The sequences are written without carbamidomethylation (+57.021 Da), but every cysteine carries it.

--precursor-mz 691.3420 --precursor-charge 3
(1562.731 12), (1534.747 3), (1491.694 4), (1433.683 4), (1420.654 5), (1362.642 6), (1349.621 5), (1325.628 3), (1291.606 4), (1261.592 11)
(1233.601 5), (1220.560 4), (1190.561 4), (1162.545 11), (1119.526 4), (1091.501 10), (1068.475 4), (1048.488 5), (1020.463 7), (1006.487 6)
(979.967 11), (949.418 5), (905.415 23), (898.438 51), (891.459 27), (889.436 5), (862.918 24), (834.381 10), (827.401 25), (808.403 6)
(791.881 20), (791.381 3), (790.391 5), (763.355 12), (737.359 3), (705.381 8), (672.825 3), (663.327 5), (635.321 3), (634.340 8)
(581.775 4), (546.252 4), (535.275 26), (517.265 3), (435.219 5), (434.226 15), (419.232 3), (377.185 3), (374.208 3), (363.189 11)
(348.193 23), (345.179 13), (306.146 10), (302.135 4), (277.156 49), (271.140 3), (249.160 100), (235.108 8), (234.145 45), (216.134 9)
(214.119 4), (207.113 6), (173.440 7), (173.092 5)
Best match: LYAAAGAEYRN(+0.98)WAVTAESK [99%]
Mass error: +1.5 ppm
Explained intensity: 73%
Protein: Major outer membrane protein (HMPREF0397_1003, D5RCR8)
Location: 332-350
Protein's organism: Fusobacterium nucleatum
Residues the ladder does not order: G6-E8, Y9-R10, S18-K19
Assignments:
(1562.731 12) = unassigned, (1534.747 3) = unassigned, (1491.694 4) = unassigned, (1433.683 4) = unassigned, (1420.654 5) = unassigned, (1362.642 6) = unassigned, (1349.621 5) = b12-H2O, (1325.628 3) = unassigned, (1291.606 4) = unassigned, (1261.592 11) = unassigned
(1233.601 5) = unassigned, (1220.560 4) = unassigned, (1190.561 4) = unassigned, (1162.545 11) = unassigned, (1119.526 4) = unassigned, (1091.501 10) = unassigned, (1068.475 4) = unassigned, (1048.488 5) = unassigned, (1020.463 7) = unassigned, (1006.487 6) = y9
(979.967 11) = y18++, (949.418 5) = unassigned, (905.415 23) = unassigned, (898.438 51) = y17++, (891.459 27) = y8, (889.436 5) = y17-H2O++, (862.918 24) = y16++, (834.381 10) = unassigned, (827.401 25) = y15++, (808.403 6) = unassigned
(791.881 20) = y14++, (791.381 3) = unassigned, (790.391 5) = unassigned, (763.355 12) = unassigned, (737.359 3) = unassigned, (705.381 8) = y7, (672.825 3) = unassigned, (663.327 5) = y11++, (635.321 3) = unassigned, (634.340 8) = y6
(581.775 4) = unassigned, (546.252 4) = unassigned, (535.275 26) = y5, (517.265 3) = y5-H2O, (435.219 5) = unassigned, (434.226 15) = y4, (419.232 3) = b4, (377.185 3) = int YAAA, (374.208 3) = unassigned, (363.189 11) = y3
(348.193 23) = b3, (345.179 13) = y3-H2O, (306.146 10) = int YAA, (302.135 4) = int TAE, (277.156 49) = b2, (271.140 3) = int AAAG, (249.160 100) = a2, (235.108 8) = int YA, (234.145 45) = y2, (216.134 9) = y2-H2O
(214.119 4) = int AAA, (207.113 6) = int YA-CO, (173.440 7) = unassigned, (173.092 5) = y3-H2O++

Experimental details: The sample was taken from Fusobacterium nucleatum subsp. nucleatum ATCC 23726. Sample conditions: strain: ATCC 23726. The proteins were cleaved with trypsin. Spectra from Orbitrap Fusion, fragmentation method HCD.